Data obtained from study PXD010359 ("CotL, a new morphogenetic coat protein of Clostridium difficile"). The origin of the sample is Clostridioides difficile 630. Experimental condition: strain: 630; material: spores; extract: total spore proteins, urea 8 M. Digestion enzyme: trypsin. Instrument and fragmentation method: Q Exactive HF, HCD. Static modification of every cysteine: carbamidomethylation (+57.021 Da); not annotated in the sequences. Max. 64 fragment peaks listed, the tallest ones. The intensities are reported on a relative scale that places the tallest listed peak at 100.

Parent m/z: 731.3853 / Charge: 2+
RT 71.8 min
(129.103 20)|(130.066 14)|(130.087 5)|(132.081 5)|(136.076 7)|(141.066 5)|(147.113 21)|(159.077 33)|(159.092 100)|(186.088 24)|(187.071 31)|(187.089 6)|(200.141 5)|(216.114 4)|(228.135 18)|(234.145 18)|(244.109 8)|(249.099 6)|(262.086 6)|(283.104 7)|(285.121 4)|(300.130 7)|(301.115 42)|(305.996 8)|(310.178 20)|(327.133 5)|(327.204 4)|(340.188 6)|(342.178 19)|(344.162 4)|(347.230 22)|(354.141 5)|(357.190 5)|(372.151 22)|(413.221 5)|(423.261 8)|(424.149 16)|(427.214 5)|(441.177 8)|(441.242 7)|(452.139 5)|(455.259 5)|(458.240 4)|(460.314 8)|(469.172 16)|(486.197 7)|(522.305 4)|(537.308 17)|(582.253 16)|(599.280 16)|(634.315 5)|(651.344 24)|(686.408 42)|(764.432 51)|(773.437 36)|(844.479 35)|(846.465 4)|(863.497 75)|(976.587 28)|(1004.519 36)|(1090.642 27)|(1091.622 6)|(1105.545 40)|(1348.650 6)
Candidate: DANANIVLNNLYK
Chance of being right: 0.99
Could also be: -
Modified residues: none
Calculated mass: 1460.7623 Da
Precursor mass error: -4.3 ppm
Source protein: DNA gyrase subunit A (gyrA, Q18C90)
Position in protein: 308-320
Measured neutral mass: 1460.756 Da
Residues the ladder does not order: D1-A2
Peak labels: 147.113 (y1), 310.178 (y2), 423.261 (y3), 537.308 (y4), 651.344 (y5), 764.432 (y6), 863.497 (y7), 976.587 (y8), 1090.642 (y9), 187.071 (b2), 301.115 (b3), 372.151 (b4), 486.197 (b5), 599.280 (b6), 129.103 (y1-H2O), 130.087 (y1-NH3), 634.315 (y5-NH3), 846.465 (y7-NH3), 283.104 (b3-H2O), 354.141 (b4-H2O), 469.172 (b5-NH3), 582.253 (b6-NH3), 159.077 (a2), 186.088 (int. AN), 200.141 (int. NI-CO), 228.135 (int. NI), 300.130 (int. NAN), 327.204 (int. NIV), 342.178 (int. LNN), 455.259 (int. LNNL), 136.076 (Y immonium)